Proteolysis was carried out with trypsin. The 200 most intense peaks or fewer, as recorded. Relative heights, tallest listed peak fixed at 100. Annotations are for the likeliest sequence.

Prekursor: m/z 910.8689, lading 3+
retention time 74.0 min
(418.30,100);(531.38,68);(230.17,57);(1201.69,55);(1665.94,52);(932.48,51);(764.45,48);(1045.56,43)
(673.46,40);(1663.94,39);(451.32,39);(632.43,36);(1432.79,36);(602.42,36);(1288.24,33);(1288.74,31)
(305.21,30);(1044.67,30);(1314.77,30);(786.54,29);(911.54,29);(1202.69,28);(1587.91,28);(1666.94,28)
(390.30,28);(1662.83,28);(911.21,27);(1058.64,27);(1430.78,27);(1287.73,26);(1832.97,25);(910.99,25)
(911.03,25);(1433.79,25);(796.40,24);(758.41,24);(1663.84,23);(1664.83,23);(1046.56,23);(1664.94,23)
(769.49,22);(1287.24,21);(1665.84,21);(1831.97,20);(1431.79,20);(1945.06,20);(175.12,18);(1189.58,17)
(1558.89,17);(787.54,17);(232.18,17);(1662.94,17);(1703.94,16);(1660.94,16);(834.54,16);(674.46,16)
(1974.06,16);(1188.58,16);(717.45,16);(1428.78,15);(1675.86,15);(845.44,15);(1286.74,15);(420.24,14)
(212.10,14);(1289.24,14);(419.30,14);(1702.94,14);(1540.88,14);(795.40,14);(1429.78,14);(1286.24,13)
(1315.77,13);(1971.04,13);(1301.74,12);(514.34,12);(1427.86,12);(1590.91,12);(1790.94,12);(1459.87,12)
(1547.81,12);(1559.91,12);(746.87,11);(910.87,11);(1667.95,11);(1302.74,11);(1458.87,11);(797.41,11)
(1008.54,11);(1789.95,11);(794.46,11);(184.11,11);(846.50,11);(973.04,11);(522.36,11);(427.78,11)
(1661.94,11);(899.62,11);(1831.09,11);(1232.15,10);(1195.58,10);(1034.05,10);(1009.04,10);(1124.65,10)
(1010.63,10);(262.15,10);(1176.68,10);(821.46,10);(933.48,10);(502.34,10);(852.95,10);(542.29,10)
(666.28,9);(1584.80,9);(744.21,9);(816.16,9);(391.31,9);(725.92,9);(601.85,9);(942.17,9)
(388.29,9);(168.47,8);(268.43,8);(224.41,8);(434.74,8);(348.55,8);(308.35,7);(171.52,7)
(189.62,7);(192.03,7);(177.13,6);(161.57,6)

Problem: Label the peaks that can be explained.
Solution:
- 305.21: tag ion
- 390.30: a1
- 391.31: a1 M+1
- 418.30: b1
- 419.30: b1 M+1
- 451.32: y1
- 522.36: y2
- 531.38: b2
- 602.42: b3
- 673.46: b4
- 674.46: b4 M+1
- 786.54: b5
- 787.54: b5 M+1
- 794.46: y13^2
- 834.54: y5
- 899.62: b6
- 910.87: p^3
- 911.21: p^3 M+1
- 911.54: p^3 M+2
- 973.04: y16^2
- 1044.67: y7
- 1458.87: y12
- 1459.87: y12 M+1
- 1587.91: y13
- 1702.94: y14
- 1703.94: y14 M+1
- 1831.97: y15
- 1832.97: y15 M+1
- 1945.06: y16

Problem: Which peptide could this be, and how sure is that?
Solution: (tmtpro)-LLAALLEDEGGSGRPLLQAAK(tmtpro)
Certainty: confident, 99%
Runners-up: none found